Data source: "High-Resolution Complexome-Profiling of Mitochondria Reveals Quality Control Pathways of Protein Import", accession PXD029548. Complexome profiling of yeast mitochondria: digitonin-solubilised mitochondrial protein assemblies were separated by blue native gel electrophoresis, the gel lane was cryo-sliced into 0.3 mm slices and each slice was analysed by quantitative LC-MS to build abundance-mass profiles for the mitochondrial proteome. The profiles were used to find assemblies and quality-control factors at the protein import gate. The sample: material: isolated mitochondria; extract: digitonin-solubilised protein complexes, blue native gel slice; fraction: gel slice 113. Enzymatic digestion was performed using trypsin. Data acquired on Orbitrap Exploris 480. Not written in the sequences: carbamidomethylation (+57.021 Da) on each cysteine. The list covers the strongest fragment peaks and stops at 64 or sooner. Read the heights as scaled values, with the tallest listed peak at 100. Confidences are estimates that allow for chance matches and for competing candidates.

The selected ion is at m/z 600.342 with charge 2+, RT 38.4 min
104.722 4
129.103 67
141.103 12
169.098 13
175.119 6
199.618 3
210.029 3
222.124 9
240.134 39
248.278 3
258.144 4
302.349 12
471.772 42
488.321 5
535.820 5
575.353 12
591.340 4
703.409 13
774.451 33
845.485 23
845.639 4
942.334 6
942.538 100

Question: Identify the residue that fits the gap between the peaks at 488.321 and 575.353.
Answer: A difference of 87.032 is observed; it matches serine (S), residue mass 87.032.

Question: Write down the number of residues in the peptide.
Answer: 11 residues long.

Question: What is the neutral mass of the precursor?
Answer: With 1.00728 as the proton mass, (m/z − 1.00728) × 2 = 1198.669 Da.

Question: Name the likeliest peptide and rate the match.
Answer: EKPAAQSSLLR
Match confidence: 0.99

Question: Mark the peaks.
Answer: 175.119 (y1) | 488.321 (y4) | 575.353 (y5) | 703.409 (y6) | 774.451 (y7) | 845.485 (y8) | 942.538 (y9) | 471.772 (y9++) | 535.820 (y10++) | 258.144 (b2) | 240.134 (b2-H2O) | 591.340 (prec-H2O++) | 141.103 (int PA-CO) | 169.098 (int PA)

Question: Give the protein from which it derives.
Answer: Dolichyl-phosphate-mannose--protein mannosyltransferase 2 (PMT2, P31382), residues 51 to 61.

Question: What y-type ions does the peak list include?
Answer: y1, y4, y5, y6, y7, y8, y9 and y10.

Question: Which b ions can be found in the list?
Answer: b2.

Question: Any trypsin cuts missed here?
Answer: None present.